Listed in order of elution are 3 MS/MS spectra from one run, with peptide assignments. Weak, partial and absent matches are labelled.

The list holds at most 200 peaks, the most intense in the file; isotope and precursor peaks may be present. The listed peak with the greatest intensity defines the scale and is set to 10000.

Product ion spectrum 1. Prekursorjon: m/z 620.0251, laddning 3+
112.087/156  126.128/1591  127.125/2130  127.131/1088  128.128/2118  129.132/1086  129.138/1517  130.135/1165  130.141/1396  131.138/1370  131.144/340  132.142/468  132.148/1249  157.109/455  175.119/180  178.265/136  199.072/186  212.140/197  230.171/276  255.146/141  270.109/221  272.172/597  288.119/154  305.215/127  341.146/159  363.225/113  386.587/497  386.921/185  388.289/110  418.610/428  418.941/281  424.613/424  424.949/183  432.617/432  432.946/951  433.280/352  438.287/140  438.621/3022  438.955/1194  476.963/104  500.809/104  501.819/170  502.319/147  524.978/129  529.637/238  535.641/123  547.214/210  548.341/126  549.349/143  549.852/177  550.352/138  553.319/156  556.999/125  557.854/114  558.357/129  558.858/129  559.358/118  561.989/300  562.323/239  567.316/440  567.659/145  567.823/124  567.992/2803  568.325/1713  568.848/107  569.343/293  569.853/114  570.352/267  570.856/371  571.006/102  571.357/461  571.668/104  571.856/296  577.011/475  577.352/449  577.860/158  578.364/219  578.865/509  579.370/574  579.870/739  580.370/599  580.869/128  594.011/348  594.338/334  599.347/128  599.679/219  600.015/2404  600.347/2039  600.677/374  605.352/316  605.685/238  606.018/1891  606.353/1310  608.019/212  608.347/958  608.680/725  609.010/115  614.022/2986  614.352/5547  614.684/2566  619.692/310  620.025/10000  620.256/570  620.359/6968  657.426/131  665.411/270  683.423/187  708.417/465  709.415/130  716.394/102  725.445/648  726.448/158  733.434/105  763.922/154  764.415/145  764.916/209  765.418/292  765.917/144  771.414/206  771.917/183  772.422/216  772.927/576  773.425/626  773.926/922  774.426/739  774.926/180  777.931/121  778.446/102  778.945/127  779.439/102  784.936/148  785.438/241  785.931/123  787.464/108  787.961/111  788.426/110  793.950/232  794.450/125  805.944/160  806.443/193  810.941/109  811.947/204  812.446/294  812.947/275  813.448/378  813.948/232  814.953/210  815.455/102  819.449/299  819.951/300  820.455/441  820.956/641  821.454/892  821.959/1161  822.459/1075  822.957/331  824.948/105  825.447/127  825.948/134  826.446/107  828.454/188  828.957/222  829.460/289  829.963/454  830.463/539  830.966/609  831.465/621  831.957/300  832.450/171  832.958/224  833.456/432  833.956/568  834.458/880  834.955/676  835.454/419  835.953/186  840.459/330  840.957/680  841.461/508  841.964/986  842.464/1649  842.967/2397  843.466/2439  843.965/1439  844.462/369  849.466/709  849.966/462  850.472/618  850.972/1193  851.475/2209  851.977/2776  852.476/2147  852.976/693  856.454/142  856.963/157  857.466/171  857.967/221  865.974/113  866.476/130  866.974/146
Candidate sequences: {"ESAAADK(+304.21)RPTVRPR": "40%"}
Peaks accounted for:
112.087: R-NH3 immonium
126.128: tag reporter
127.125: tag reporter
127.131: tag reporter
128.128: tag reporter
129.132: tag reporter
129.138: tag reporter
130.135: tag reporter
130.141: tag reporter
131.138: tag reporter
131.144: tag reporter
132.142: tag reporter
132.148: tag reporter
157.109: y1-H2O
175.119: y1
199.072: b2-H2O
255.146: y2-NH3
270.109: b3-H2O
272.172: y2
288.119: b3
305.215: whole tag
341.146: b4-H2O
363.225: y6++
567.316: b8++
567.823: b8++ M+1
577.011: y13+++
614.022: precursor-H2O+++
614.352: precursor-NH3+++
614.684: precursor-NH3+++ M+1
620.025: precursor+++
620.359: precursor+++ M+1
657.426: y8++
708.417: y6-NH3
709.415: y6-NH3 M+1
725.445: y6
726.448: y6 M+1
785.438: b12-NH3++
793.950: b12++
794.450: b12++ M+1

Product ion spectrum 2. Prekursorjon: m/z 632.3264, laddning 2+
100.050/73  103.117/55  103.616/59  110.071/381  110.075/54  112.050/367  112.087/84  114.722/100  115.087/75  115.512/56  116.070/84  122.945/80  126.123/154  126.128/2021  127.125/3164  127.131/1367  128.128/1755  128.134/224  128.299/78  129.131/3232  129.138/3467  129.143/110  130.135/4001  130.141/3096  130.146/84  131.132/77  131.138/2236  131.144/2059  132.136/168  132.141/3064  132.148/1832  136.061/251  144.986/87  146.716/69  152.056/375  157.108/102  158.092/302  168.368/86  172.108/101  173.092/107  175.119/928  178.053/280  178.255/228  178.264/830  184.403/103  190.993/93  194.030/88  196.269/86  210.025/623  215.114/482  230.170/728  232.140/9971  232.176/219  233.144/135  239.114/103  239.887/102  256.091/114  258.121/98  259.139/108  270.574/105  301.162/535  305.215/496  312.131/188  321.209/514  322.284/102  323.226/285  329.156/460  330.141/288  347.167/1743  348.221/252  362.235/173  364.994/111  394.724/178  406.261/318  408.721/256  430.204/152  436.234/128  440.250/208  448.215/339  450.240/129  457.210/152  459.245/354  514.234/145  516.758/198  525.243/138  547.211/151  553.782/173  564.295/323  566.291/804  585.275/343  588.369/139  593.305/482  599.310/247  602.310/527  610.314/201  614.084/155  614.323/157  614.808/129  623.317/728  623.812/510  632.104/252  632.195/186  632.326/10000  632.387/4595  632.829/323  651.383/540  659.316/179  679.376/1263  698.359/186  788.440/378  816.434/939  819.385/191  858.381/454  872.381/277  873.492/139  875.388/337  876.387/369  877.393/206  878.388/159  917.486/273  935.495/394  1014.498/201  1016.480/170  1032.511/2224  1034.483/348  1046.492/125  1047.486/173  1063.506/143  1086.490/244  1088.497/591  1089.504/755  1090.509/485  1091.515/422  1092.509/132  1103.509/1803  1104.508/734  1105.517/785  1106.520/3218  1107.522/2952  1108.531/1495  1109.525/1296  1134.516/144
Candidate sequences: {"(+304.21)-TC(+57.02)IHTN(+0.98)GR": "99%"}
Modified residues: a TMTpro tag on the N-terminus, carbamidomethylation on C2 and deamidation on N6
Chemical formula: C45[13C]7H87N15[15N]2O17S
Calculated mass: 1262.6362 Da
Mass error: +1.6 ppm
Source protein: Cathepsin B (Ctsb, P10605)
Protein positions: 121-128
Peaks accounted for:
110.071: H immonium
112.087: R-NH3 immonium
126.123: tag reporter
126.128: tag reporter
127.125: tag reporter
127.131: tag reporter
128.128: tag reporter
128.134: tag reporter
129.131: tag reporter
129.138: tag reporter
129.143: tag reporter
130.135: tag reporter
130.141: tag reporter
130.146: tag reporter
131.132: tag reporter
131.138: tag reporter
131.144: tag reporter
132.136: tag reporter
132.141: tag reporter
132.148: tag reporter
157.108: y1-H2O
158.092: y1-NH3
175.119: y1
215.114: y2-NH3
232.140: y2
233.144: y2 M+1
239.114: internal HT
305.215: whole tag
329.156: y3-H2O
330.141: y3-NH3
347.167: y3
406.261: b1
408.721: b4++
430.204: y4-H2O
448.215: y4
450.240: b5-H2O++
459.245: b5++
516.758: b6++
566.291: b2
585.275: y5
623.317: precursor-H2O++
632.326: precursor++
632.829: precursor++ M+1
651.383: a3
679.376: b3
698.359: y6
788.440: a4
816.434: b4
858.381: y7
917.486: b5
1014.498: b6-H2O
1032.511: b6

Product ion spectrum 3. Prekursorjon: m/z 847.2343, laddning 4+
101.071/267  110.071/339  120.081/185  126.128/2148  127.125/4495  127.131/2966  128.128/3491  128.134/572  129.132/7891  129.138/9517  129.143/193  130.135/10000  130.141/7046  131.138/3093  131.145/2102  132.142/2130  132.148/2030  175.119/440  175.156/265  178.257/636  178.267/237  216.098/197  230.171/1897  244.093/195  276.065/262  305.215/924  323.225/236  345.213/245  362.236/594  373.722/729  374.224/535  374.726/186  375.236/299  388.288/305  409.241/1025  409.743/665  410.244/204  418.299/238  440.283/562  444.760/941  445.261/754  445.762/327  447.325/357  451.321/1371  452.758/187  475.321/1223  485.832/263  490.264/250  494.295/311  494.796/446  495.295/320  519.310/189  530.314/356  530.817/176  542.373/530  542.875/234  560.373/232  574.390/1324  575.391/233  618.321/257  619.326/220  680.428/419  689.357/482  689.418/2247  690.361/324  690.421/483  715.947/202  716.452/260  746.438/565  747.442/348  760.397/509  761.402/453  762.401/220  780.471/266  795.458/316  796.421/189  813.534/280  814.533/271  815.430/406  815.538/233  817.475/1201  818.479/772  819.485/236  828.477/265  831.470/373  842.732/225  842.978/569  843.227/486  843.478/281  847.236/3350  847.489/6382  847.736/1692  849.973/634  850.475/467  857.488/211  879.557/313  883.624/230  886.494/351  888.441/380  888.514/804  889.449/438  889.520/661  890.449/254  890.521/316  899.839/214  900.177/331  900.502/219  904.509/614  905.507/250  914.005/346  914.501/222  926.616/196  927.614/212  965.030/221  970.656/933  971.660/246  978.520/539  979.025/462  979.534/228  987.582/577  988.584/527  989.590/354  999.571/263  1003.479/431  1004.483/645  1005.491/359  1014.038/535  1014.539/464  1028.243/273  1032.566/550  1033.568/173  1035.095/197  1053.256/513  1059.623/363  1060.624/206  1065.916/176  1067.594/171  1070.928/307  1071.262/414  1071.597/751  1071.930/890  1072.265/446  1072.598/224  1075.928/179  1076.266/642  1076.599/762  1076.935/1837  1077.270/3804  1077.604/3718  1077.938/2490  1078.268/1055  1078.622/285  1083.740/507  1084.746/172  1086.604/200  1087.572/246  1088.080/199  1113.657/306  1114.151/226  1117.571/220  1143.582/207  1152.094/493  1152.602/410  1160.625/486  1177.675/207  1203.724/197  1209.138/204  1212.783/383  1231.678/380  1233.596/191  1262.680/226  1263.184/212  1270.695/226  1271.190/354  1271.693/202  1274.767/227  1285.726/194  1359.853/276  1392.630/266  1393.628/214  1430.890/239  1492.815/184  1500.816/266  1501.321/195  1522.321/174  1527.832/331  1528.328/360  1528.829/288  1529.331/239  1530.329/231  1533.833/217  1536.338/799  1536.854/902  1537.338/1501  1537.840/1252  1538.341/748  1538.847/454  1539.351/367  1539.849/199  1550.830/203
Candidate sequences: {"(+304.21)-IHAGPK(+304.21)FASYLTFSPSEVK(+304.21)SLR and a potassium ion in place of a proton (+37.956 Da), position not fixed by the fragments": "35%"}
Peaks accounted for:
110.071: H immonium
120.081: F immonium
126.128: tag reporter
127.125: tag reporter
127.131: tag reporter
128.128: tag reporter
128.134: tag reporter
129.132: tag reporter
129.138: tag reporter
129.143: tag reporter
130.135: tag reporter
130.141: tag reporter
131.138: tag reporter
131.145: tag reporter
132.142: tag reporter
132.148: tag reporter
175.119: y1
305.215: whole tag
375.236: y3
418.299: b1
680.428: b7++
715.947: b8++
716.452: b8++ M+1
780.471: b5
842.732: precursor-H2O++++
842.978: precursor-NH3++++
843.227: precursor-NH3++++ M+1
843.478: precursor-NH3++++ M+2
847.236: precursor++++
847.489: precursor++++ M+1
847.736: precursor++++ M+2
978.520: y14++
979.025: y14++ M+1
979.534: y14++ M+2
1014.038: y15++
1014.539: y15++ M+1
1087.572: y16++
1088.080: y16++ M+1
1113.657: b15++
1114.151: b15++ M+1
1160.625: y7
1212.783: b6
1359.853: b7
1430.890: b8

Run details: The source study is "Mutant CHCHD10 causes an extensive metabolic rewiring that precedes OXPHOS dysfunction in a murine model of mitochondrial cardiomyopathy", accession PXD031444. The biological material was derived from Mus musculus. The digest was prepared with trypsin. Fragmentation: HCD; instrument: Orbitrap Fusion Lumos.